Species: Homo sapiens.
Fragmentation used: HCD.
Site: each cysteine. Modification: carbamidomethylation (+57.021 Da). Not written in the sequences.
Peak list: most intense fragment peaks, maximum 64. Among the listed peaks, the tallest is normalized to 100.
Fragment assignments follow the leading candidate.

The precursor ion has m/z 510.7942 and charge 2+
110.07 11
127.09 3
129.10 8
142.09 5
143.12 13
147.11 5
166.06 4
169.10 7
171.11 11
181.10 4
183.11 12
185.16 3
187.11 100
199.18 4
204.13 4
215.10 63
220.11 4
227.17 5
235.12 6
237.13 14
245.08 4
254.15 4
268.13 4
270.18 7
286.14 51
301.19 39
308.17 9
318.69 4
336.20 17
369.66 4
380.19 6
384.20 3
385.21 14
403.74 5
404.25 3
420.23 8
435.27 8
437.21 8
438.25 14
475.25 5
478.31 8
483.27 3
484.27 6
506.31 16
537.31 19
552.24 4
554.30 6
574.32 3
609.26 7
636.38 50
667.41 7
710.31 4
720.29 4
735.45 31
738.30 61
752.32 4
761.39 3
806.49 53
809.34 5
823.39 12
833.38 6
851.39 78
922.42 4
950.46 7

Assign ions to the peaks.
y1+	147.11
y2+	204.13
y3+	301.19
y4+	438.25
y5+	537.31
y6+	636.38
y6++	318.69
y7+	735.45
y8+	806.49
y8++	403.74
b2+	215.10
b3+	286.14
b4+	385.21
b5+	484.27
y1-H2O+	129.10
y4-H2O+	420.23
b3-H2O+	268.13
a2+	187.11
VA-CO internal	143.12
VA internal	171.11
HP internal	235.12
VH internal	237.13
VAV internal	270.18
VVH internal	336.20
VVVH internal	435.27
imm(H)	110.07

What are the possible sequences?
DVAVVVHPGK (near certain, 99%)

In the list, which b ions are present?
b2, b3, b4 and b5.

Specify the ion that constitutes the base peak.
That's a2+ at m/z 187.11, in other words the first 2 residues (DV), charge 1+, minus CO.

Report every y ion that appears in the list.
y1, y2, y3, y4, y5, y6, y7 and y8.

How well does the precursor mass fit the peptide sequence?
The expected m/z is 510.7955, making the error -2.5 ppm.